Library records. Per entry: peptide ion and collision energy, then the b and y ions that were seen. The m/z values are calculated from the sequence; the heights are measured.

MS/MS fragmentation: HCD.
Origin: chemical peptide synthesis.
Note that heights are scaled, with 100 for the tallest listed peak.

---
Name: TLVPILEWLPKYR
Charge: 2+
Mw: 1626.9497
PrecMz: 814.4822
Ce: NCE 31
mz: [175.119, 215.139, 314.207, 338.182, 411.260, 524.344, 552.814, 563.330, 609.356, 657.882, 676.414, 707.416, 862.493, 991.536, 1104.620, 1217.704, 1314.757, 1413.825]
intensity: [4, 78, 10, 2, 3, 2, 15, 37, 3, 100, 19, 16, 30, 34, 40, 9, 83, 3]
annotation: ["y1", "b2", "b3", "y2", "b4", "b5", "y8(2+)", "y4", "y9(2+)", "y10(2+)", "y5", "y11(2+)", "y6", "y7", "y8", "y9", "y10", "y11"]

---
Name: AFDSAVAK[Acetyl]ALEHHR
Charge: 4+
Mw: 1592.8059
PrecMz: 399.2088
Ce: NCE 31
mz: [175.119, 219.113, 225.122, 289.643, 311.507, 312.178, 334.140, 335.186, 346.185, 381.704, 421.172, 449.237, 466.757, 492.209, 502.275, 551.809, 578.279, 587.328, 591.277, 630.844, 691.363, 762.401, 932.506, 1003.543]
intensity: [38, 23, 19, 4, 3, 40, 17, 4, 11, 40, 13, 54, 51, 15, 69, 16, 54, 7, 4, 4, 57, 100, 11, 13]
annotation: ["y1", "b2", "y3(2+)", "y4(2+)", "y7(3+)", "y2", "b3", "y8(3+)", "y5(2+)", "y6(2+)", "b4", "y3", "y7(2+)", "b5", "y8(2+)", "y9(2+)", "y4", "y10(2+)", "b6", "y11(2+)", "y5", "y6", "y7", "y8"]

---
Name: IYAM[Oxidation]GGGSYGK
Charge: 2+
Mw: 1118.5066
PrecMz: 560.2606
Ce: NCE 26
mz: [147.113, 204.134, 277.155, 348.192, 367.198, 386.668, 422.187, 454.230, 495.227, 503.719, 511.251, 568.273, 625.294, 772.329, 843.367, 1006.430]
intensity: [2, 6, 45, 16, 2, 5, 26, 1, 7, 32, 2, 5, 34, 26, 100, 21]
annotation: ["y1", "y2", "b2", "b3", "y3", "y8(2+)", "y9(2+)", "y4", "b4", "y10(2+)", "y5", "y6", "y7", "y8", "y9", "y10"]

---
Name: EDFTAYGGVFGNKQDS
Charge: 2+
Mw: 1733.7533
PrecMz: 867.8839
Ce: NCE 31
mz: [106.050, 245.077, 349.135, 392.145, 477.230, 493.193, 564.230, 591.273, 648.295, 795.363, 894.432, 951.453, 1008.474, 1171.538, 1242.575, 1343.623]
intensity: [7, 85, 17, 35, 54, 23, 27, 21, 78, 85, 20, 49, 100, 83, 35, 19]
annotation: ["y1", "b2", "y3", "b3", "y4", "b4", "b5", "y5", "y6", "y7", "y8", "y9", "y10", "y11", "y12", "y13"]

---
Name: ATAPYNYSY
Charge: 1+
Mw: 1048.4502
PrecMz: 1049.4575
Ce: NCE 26
mz: [269.113, 341.182, 432.177, 504.245, 546.219, 618.288, 709.283, 781.352, 806.336, 868.384, 877.373]
intensity: [1, 3, 2, 4, 6, 9, 2, 27, 100, 8, 25]
annotation: ["y2", "b4", "y3", "b5", "y4", "b6", "y5", "b7", "y6", "b8", "y7"]

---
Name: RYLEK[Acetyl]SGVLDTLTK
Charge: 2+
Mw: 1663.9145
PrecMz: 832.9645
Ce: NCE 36
mz: [147.113, 248.160, 320.172, 361.245, 433.256, 438.732, 462.292, 488.267, 544.809, 562.298, 577.319, 652.846, 690.403, 732.404, 819.436, 876.457, 933.525, 975.526, 1088.610, 1203.637, 1304.684, 1345.757, 1417.769, 1518.816]
intensity: [30, 62, 2, 9, 6, 5, 19, 5, 1, 20, 5, 4, 4, 17, 14, 52, 2, 62, 22, 100, 28, 4, 8, 4]
annotation: ["y1", "y2", "b2", "y3", "b3", "b7(2+)", "y4", "b8(2+)", "b9(2+)", "b4", "y5", "b11(2+)", "y6", "b5", "b6", "b7", "y9", "b8", "b9", "b10", "b11", "y12", "b12", "b13"]

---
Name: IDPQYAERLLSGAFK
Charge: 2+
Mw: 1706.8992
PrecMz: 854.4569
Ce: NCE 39
mz: [147.113, 229.118, 294.181, 365.218, 422.240, 454.230, 509.272, 622.356, 691.875, 735.440, 740.401, 891.541, 973.474, 1020.584, 1091.621, 1254.684, 1382.743, 1479.795]
intensity: [100, 21, 80, 13, 20, 5, 31, 10, 7, 5, 52, 18, 11, 20, 43, 65, 22, 26]
annotation: ["y1", "b2", "y2", "y3", "y4", "b4", "y5", "y6", "y12(2+)", "y7", "y13(2+)", "y8", "b8", "y9", "y10", "y11", "y12", "y13"]

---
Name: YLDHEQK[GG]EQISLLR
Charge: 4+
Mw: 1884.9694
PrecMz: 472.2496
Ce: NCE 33
mz: [175.119, 201.147, 277.155, 288.203, 392.182, 401.287, 488.319, 514.743, 529.241, 579.265, 601.403, 658.283, 729.462, 786.342, 805.418, 858.504, 1028.480, 1157.522]
intensity: [14, 1, 4, 18, 2, 28, 100, 1, 2, 3, 23, 4, 9, 8, 1, 4, 2, 2]
annotation: ["y1", "y3(2+)", "b2", "y2", "b3", "y3", "y4", "b7(2+)", "b4", "b8(2+)", "y5", "b5", "y6", "b6", "y12(2+)", "y7", "b7", "b8"]

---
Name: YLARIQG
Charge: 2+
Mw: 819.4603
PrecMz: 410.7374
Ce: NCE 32
mz: [204.098, 277.155, 317.182, 473.283, 504.293, 544.320, 617.377, 657.404]
intensity: [3, 4, 2, 5, 5, 100, 2, 50]
annotation: ["y2", "b2", "y3", "y4", "b4", "y5", "b5", "y6"]

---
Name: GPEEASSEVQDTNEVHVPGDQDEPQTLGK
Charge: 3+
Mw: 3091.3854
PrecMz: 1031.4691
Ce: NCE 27
mz: [155.081, 204.134, 284.124, 317.218, 413.167, 418.266, 484.204, 571.236, 642.807, 643.377, 658.268, 760.871, 772.420, 855.366, 886.379, 904.900, 931.948, 982.471, 1014.437, 1015.505, 1039.985, 1104.014, 1129.464, 1153.548, 1218.070, 1261.586, 1284.607, 1305.102, 1340.620, 1383.675, 1405.142, 1469.663, 1520.734, 1963.936]
intensity: [18, 12, 23, 6, 18, 7, 19, 8, 13, 21, 6, 6, 12, 21, 10, 12, 5, 10, 4, 11, 17, 18, 5, 17, 19, 25, 100, 55, 31, 12, 13, 7, 8, 4]
annotation: ["b2", "y2", "b3", "y3", "b4", "y4", "b5", "b6", "y12(2+)", "y6", "b7", "y14(2+)", "y7", "b16(2+)", "b9", "b17(2+)", "y17(2+)", "y18(2+)", "b10", "y9", "y19(2+)", "y20(2+)", "b11", "y21(2+)", "y22(2+)", "y23(2+)", "y12", "y24(2+)", "y25(2+)", "y13", "y26(2+)", "y27(2+)", "y14", "y18"]

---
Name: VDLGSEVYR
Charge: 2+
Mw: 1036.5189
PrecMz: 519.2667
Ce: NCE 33
mz: [175.119, 215.103, 328.187, 338.182, 412.219, 437.251, 566.293, 653.325, 710.347, 823.431, 938.458]
intensity: [8, 36, 3, 7, 4, 11, 11, 27, 100, 63, 43]
annotation: ["y1", "b2", "b3", "y2", "y7(2+)", "y3", "y4", "y5", "y6", "y7", "y8"]

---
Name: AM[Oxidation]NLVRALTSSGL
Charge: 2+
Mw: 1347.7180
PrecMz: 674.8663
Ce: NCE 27
mz: [132.102, 189.123, 219.080, 276.155, 333.123, 351.192, 363.187, 386.710, 443.252, 446.207, 464.235, 493.776, 537.292, 545.275, 577.319, 580.808, 609.319, 639.348, 648.356, 701.376, 772.413, 804.457, 885.497, 903.526, 986.545, 1016.610, 1073.577, 1130.653, 1160.609, 1217.631]
intensity: [32, 73, 45, 67, 35, 1, 47, 14, 19, 41, 54, 35, 9, 14, 11, 7, 10, 4, 10, 19, 23, 43, 100, 58, 73, 12, 47, 61, 30, 26]
annotation: ["y1", "y2", "b2", "y3", "b3", "b6(2+)", "y4", "b7(2+)", "b8(2+)", "b4", "y5", "b9(2+)", "b10(2+)", "b5", "y6", "b11(2+)", "b12(2+)", "y12(2+)", "y7", "b6", "b7", "y8", "b8", "y9", "b9", "y10", "b10", "y11", "b11", "b12"]